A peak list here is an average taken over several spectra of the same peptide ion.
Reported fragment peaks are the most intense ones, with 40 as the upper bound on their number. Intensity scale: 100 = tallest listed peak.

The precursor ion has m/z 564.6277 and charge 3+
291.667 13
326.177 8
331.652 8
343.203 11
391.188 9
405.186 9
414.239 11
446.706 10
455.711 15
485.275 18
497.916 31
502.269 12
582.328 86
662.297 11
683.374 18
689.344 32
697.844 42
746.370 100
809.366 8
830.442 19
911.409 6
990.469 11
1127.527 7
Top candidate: VTPPGLHC(+57.02)FTPAAPAR
How sure: near certain
Close rivals: none
Theoretical neutral mass: 1690.8613 Da; Explained intensity: 80%
Assignments: y6++ at 291.667, y3-NH3 at 326.177, y3 at 343.203, y4 at 414.239, y5 at 485.275, y14+++ at 497.916, int PPGLH at 502.269, y6 at 582.328, int PPGLHC(+57.02) at 662.297, y7 at 683.374, y13++ at 697.844, y14++ at 746.370, y8 at 830.442, y9 at 990.469, y10 at 1127.527

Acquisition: Species of origin: Zea mays. Fragmentation = CID.